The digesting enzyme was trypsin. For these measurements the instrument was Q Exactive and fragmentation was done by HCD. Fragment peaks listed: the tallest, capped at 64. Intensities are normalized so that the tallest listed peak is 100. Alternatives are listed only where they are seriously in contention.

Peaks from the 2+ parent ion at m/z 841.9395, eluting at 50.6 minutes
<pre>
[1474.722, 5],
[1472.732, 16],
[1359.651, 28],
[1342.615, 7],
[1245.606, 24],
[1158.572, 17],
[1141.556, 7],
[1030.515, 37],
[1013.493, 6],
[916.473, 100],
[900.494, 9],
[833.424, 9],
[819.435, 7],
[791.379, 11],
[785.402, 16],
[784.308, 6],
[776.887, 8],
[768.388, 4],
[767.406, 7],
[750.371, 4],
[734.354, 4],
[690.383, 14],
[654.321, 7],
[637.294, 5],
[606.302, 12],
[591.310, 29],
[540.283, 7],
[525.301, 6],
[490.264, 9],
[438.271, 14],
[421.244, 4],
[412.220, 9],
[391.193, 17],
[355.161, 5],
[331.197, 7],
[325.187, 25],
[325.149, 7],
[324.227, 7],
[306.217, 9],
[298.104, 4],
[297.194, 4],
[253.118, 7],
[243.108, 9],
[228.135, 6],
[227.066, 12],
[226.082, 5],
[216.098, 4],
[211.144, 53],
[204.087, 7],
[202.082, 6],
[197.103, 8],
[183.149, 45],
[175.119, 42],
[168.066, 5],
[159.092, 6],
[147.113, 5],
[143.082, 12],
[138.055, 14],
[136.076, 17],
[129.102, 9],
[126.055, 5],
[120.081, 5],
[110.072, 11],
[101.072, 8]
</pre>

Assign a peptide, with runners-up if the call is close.
LPLNSQNPEVTVTDR, very high

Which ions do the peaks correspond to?
Imm-Q = 101.07, y1 = 175.12, a2 = 183.15, internal NS = 202.08, b2 = 211.14, internal SQ = 216.10, internal LN = 228.14, internal QN = 243.11, b3-H2O = 306.22, b3 = 324.23, internal PLN = 325.19, y3 = 391.19, internal PLNS = 412.22, b4-NH3 = 421.24, b4 = 438.27, y4 = 490.26, b5 = 525.30, y5 = 591.31, internal PLNSQN = 654.32, y6 = 690.38, b7-NH3 = 750.37, b7 = 767.41, y14-NH3²⁺ = 776.89, y14²⁺ = 785.40, precursor-NH3²⁺ = 833.42, y8 = 916.47, y9-NH3 = 1013.49, y9 = 1030.52, y10-NH3 = 1141.56, y10 = 1158.57, y11 = 1245.61, y12-NH3 = 1342.62, y12 = 1359.65, y13 = 1472.73

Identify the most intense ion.
The ion y8 gives the peak at m/z 916.473; it corresponds to the last 8 residues (PEVTVTDR), charge 1+.

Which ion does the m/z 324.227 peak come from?
The m/z 324.227 peak is b3, meaning the first 3 residues (LPL), charge 1+.

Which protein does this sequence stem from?
Protein argonaute-2 (AGO2, Q9VUQ5), residues 479 to 493 (not unique: other genes encoding it, 1).

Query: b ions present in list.
b2, b3, b4, b5 and b7.